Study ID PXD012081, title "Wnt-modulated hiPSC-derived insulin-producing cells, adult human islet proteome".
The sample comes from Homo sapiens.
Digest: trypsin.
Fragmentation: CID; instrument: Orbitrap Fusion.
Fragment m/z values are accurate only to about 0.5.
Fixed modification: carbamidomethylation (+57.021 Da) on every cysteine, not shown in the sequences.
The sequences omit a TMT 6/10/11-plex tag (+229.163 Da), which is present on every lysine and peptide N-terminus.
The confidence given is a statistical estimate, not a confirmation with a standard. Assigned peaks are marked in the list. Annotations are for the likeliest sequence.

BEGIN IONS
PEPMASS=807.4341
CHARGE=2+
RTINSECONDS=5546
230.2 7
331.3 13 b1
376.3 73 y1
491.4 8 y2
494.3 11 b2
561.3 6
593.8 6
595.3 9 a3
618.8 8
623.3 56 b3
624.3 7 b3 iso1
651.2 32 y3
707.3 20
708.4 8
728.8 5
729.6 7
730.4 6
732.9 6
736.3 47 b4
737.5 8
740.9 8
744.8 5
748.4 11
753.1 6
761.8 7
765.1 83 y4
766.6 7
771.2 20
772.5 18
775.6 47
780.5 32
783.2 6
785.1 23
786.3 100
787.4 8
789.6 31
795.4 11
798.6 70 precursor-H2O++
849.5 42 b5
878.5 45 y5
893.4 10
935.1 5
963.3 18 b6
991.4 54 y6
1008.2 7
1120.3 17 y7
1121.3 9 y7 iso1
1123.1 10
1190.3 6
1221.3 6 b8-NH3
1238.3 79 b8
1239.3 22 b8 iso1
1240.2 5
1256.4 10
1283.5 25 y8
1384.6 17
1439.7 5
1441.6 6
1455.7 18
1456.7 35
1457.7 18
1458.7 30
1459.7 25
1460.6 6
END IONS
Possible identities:
  TYELLNCDK, almost certain, 99%
Chemical formula: C65[13C]8H118N14[15N]2O22S | Calculated monoisotopic mass: 1612.8536 Da | Mass error: +0.0 ppm | Bonds covered: 8 of 8 | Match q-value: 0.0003 | Protein: Ribosomal RNA small subunit methyltransferase NEP1 (EMG1, Q92979)